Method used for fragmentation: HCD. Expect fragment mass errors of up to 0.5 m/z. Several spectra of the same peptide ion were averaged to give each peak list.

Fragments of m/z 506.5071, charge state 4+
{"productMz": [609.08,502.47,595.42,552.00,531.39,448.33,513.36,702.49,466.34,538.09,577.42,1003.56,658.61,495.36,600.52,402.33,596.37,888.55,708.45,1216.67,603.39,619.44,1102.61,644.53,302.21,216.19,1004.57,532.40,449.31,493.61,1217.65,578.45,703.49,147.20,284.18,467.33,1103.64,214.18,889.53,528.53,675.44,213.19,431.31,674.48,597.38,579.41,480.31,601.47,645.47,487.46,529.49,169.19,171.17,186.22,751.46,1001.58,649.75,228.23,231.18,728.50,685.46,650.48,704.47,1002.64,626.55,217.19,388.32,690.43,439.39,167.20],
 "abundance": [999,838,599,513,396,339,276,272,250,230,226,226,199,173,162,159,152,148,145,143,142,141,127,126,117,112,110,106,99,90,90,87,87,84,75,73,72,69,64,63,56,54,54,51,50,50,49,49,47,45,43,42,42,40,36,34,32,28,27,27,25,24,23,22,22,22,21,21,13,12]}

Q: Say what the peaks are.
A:
- 609.08: b10^2
- 595.42: y5
- 552.00: b9^2
- 448.33: b4-H2O or y4-H2O
- 702.49: b6
- 466.34: y4 or b4
- 577.42: y5-H2O or b15^3
- 1003.56: b8
- 658.61: b11^2
- 596.37: y5 iso1
- 888.55: b7
- 708.45: y6
- 1216.67: b10
- 603.39: b5
- 1102.61: b9
- 302.21: b5^2
- 216.19: b2
- 1004.57: b8 iso1
- 1217.65: b10 iso1
- 703.49: b6 iso1
- 147.20: y1
- 1103.64: b9 iso1
- 889.53: b7 iso1
- 674.48: a6
- 685.46: b6-NH3
- 690.43: y6-H2O

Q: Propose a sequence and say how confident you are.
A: TNLHHVWDVNVIETAM(ox)K, 99%

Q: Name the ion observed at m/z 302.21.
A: The peak at m/z 302.21 is assigned to b5^2, which represents the first 5 residues (TNLHH), charge 2+.